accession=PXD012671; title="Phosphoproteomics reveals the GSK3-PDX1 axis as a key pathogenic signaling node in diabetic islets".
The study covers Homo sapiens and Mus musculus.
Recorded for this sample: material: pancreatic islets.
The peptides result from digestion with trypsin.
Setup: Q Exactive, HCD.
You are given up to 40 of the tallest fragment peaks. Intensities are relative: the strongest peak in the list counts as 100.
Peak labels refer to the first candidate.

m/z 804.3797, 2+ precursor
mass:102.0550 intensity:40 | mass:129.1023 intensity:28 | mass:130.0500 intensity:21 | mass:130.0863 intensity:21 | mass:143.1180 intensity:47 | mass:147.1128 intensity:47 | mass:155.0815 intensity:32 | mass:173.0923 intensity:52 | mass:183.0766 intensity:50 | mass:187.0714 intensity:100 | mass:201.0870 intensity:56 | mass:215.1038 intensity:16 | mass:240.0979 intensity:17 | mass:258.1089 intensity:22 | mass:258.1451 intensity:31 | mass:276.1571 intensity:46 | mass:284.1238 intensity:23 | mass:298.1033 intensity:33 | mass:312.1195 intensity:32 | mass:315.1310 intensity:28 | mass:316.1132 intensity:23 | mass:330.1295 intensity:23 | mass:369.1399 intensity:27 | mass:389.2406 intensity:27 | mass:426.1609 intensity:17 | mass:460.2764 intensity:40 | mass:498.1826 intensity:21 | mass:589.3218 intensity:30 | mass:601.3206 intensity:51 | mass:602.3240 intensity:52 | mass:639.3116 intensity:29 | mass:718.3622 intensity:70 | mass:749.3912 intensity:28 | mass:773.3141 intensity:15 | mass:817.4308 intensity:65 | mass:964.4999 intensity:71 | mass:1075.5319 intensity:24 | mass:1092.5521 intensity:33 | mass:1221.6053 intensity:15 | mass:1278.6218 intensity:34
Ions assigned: 147.1128 = y_1 +K, 276.1571 = y_2 +E, 389.2406 = y_3 +L, 460.2764 = y_4 +A, 589.3218 = y_5 +E, 718.3622 = y_6 +E, 817.4308 = y_7 +V, 964.4999 = y_8 +F, 1092.5521 = y_9 +Q, 1221.6053 = y_10 +E, 1278.6218 = y_11 +G, 201.0870 = b_2 +EA, 330.1295 = b_3 +E, 129.1023 = y_1-H2O, 130.0863 = y_1-NH3, 258.1451 = y_2-H2O, 1075.5319 = y_9-NH3, 183.0766 = b_2-H2O, 312.1195 = b_3-H2O, 369.1399 = b_4-H2O, 498.1826 = b_5-H2O, 773.3141 = b_7-H2O, 102.0550 = a_1, 173.0923 = a_2, 187.0714 = internal EG, 240.0979 = internal EQ-H2O, 258.1089 = internal EQ, 298.1033 = internal EGE-H2O, 315.1310 = internal GEQ, 316.1132 = internal EGE
Best candidate: EAEGEQFVEEALEK
Conf.: 0.99
Modified residues: none | Molecular formula: C69H106N16O28 | Error: +5.3 ppm | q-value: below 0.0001 | From protein: Interferon-induced protein with tetratricopeptide repeats 3 (IFIT3, O14879) | Location: 223-236 | Neutral mass: 1606.745 Da